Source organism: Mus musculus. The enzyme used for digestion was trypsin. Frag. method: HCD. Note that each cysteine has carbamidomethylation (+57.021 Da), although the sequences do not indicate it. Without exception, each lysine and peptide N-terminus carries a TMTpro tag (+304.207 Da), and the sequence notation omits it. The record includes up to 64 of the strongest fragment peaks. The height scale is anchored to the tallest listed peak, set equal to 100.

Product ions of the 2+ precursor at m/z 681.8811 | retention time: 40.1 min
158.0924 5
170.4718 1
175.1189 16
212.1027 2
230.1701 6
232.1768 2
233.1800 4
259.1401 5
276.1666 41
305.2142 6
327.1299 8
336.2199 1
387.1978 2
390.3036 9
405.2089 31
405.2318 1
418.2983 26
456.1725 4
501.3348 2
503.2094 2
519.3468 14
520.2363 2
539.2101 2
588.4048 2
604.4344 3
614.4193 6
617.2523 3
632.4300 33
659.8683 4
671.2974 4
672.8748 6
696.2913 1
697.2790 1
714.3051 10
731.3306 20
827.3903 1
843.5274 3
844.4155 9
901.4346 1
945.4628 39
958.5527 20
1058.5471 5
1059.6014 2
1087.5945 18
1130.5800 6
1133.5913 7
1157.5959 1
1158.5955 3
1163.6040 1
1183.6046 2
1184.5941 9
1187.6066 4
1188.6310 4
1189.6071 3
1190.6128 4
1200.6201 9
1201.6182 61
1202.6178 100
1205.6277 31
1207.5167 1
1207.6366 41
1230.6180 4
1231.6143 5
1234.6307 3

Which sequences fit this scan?
ITLPNDETR
Probability: 0.99
Other candidates: n/a

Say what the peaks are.
158.0924 = y1-NH3, 175.1189 = y1, 212.1027 = internal PN, 259.1401 = y2-NH3, 276.1666 = y2, 305.2142 = intact tag, 327.1299 = internal PND, 387.1978 = y3-H2O, 390.3036 = a1, 405.2089 = y3, 418.2983 = b1, 456.1725 = internal PNDE, 501.3348 = b2-H2O, 503.2094 = y4-NH3, 519.3468 = b2, 520.2363 = y4, 604.4344 = a3, 614.4193 = b3-H2O, 617.2523 = y5-NH3, 632.4300 = b3, 672.8748 = prec-H2O^2, 714.3051 = y6-NH3, 731.3306 = y6, 827.3903 = y7-NH3, 843.5274 = b5, 844.4155 = y7, 945.4628 = y8, 958.5527 = b6, 1059.6014 = a7, 1087.5945 = b7

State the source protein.
Ubiquitin conjugation factor E4 B (Ube4b, Q9ES00), residues 589 to 597 (shared; other genes: 1).